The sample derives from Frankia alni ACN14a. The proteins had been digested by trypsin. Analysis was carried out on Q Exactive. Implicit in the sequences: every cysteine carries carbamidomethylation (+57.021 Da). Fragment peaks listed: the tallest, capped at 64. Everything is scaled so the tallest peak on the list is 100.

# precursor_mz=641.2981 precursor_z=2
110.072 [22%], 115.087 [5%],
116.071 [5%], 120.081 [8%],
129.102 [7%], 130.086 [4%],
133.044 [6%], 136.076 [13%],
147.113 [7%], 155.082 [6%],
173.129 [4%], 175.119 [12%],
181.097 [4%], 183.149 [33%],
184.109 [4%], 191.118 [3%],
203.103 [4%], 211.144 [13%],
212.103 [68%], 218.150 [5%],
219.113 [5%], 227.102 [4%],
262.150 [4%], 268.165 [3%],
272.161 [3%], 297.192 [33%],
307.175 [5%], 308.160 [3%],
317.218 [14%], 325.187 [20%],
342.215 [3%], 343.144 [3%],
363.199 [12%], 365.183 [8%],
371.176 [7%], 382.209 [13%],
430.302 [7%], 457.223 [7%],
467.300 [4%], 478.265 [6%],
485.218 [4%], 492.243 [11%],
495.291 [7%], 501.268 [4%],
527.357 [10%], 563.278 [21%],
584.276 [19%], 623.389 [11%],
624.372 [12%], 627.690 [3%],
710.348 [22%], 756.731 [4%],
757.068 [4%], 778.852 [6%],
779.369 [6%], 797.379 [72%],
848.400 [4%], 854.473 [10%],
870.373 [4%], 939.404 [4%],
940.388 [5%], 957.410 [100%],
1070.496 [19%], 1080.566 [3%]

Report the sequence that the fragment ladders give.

Precursor record: m/z 641.2981 | charge 2+ | neutral mass 1280.582 Da.

y series | from C-terminus | start H2O + H+ (19.018):
y1 175.119: +156.101 = R
y2 262.150: +87.031 = S
y3 363.199: +101.049 = T
y4 492.243: +129.044 = E
y5 563.278: +71.035 = A
y6 710.348: +147.070 = F
y7 797.379: +87.031 = S
y8 957.410: +160.031 = C(+57.02)
y9 1070.496: +113.086 = L/I
What remains between the final y ion and the whole peptide (MH+)? 211.09 = tentatively N + P, order unknown

b series (read from the N-terminus; start 1.007, a proton):
b(n) 212.103: +211.096 = tentatively N + P, order unknown
b(n) 325.187: +113.084 = L/I
b(n) 485.218: +160.031 = C(+57.02)

From these steps alone: <211.096>LCSFAETSR. Any L could be I.

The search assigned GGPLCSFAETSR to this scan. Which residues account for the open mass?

211.096 Da is GGP, whose residues add up to 211.096.
The peptide's calculated mass is 1280.582 Da.

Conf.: 99%
Annotated peaks:
| m/z | ion |
|---|---|
| 957.410 | y_8 |
| 797.379 | y_7 |
| 212.103 | b_3 |
| 297.192 | a_4 |
| 183.149 | PL-CO internal |
| 710.348 | y_6 |
| 563.278 | y_5 |
| 325.187 | b_4 |
| 584.276 | y_10(2+) |
| 1070.496 | y_9 |
| 211.144 | PL internal |
| 175.119 | y_1 |
| 363.199 | y_3 |
| 492.243 | y_4 |
| 120.081 | immonium F |
| 371.176 | PLC internal |
| 457.223 | a_5 |
| 133.044 | immonium C(cam) |
| 779.369 | y_7-H2O |
| 155.082 | GP internal |
| 307.175 | b_4-H2O |
| 940.388 | y_8-NH3 |
| 219.113 | FA internal |
| 262.150 | y_2 |
| 485.218 | b_5 |
| 184.109 | a_3 |
| 939.404 | y_8-H2O |
| 191.118 | FA-CO internal |
| 268.165 | GPL internal |